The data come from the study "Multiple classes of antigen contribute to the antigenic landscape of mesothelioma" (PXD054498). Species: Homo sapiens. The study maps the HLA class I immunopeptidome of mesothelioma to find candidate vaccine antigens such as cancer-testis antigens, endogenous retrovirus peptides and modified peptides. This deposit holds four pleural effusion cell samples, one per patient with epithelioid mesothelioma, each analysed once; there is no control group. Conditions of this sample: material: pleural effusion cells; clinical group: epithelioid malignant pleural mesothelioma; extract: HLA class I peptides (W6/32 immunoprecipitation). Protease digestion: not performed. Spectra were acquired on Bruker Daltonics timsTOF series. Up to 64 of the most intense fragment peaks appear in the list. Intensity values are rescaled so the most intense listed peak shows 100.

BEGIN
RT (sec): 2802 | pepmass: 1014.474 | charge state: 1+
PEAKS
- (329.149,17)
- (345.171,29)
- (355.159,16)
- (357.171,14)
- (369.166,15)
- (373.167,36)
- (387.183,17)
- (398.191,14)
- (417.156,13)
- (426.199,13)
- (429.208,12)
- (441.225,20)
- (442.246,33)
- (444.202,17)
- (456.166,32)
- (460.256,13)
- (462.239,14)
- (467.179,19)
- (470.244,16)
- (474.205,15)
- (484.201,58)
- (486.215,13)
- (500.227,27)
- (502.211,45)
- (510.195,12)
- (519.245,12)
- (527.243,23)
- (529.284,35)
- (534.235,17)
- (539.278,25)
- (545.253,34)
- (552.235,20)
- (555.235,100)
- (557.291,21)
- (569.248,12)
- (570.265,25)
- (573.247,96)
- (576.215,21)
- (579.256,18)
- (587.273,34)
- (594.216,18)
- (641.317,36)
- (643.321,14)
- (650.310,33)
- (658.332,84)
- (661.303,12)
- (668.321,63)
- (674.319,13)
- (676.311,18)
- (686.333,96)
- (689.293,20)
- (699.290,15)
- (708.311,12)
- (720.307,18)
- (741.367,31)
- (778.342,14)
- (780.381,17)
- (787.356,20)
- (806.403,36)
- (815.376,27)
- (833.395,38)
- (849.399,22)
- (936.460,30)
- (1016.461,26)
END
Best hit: SEGVEALFY
Assignment confidence: very strong, 99%
Modified residues: none; Formula: C47H67N9O16; Calculated monoisotopic mass: 1013.4706 Da; Matched intensity: 46%; Bonds covered: 6 of 8; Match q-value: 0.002; Protein's organism: Homo sapiens; Measured neutral mass: 1013.467 Da; Order not fixed by the main ion series: S1-G3
Peaks accounted for: 329.149: y2, 741.367: y6, 373.167: b4, 502.211: b5, 573.247: b6, 686.333: b7, 833.395: b8, 780.381: y7-H2O, 355.159: b4-H2O, 484.201: b5-H2O, 555.235: b6-H2O, 668.321: b7-H2O, 815.376: b8-H2O, 345.171: a4, 545.253: a6, 658.332: a7, 357.171: internal GVEA